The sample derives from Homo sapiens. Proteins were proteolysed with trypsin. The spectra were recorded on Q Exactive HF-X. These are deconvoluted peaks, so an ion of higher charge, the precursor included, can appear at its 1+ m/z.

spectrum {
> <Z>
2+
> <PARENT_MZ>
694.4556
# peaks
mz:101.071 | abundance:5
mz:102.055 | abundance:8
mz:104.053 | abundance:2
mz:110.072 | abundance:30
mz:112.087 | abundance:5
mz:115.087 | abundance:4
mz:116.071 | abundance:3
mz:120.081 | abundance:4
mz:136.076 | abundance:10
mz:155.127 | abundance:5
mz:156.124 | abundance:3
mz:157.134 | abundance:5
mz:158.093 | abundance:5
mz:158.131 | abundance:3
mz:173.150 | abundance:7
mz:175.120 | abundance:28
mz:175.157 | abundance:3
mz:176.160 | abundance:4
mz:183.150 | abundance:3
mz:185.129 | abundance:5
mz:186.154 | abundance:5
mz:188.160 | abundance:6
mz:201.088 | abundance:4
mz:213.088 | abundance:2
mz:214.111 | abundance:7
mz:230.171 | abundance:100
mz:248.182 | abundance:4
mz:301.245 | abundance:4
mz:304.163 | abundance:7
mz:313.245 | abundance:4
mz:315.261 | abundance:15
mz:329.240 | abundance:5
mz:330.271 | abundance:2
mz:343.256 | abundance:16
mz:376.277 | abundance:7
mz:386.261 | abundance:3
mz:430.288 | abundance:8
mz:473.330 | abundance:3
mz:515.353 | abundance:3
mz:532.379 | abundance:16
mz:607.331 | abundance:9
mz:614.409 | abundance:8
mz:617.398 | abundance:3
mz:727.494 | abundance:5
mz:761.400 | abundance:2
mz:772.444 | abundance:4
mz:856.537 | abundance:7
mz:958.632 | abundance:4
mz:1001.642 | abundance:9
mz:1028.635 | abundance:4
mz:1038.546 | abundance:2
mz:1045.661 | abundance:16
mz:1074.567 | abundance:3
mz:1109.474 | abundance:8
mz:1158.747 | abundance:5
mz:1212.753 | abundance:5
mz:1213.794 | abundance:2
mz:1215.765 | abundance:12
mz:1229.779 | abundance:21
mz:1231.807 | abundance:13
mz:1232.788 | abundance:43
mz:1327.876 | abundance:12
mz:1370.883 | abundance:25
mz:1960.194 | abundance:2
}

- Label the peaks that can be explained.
  230.171 whole tag, 175.120 y1, 532.379 y2, 343.256 b1, 1045.661 y7, 315.261 a1, 102.055 imm E, 430.288 b2, 614.409 b4, 856.537 b6, 158.093 y1-NH3, 727.494 b5, 112.087 imm R-NH3, 1028.635 y7-NH3, 958.632 y6, 515.353 y2-NH3, 473.330 a3, 1213.794 b7

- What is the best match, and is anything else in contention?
  [+229.1629]-ISAIIEK[+229.1629]R
Conf.: 0.99

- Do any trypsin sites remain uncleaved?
  1, on the C-terminal side of K7.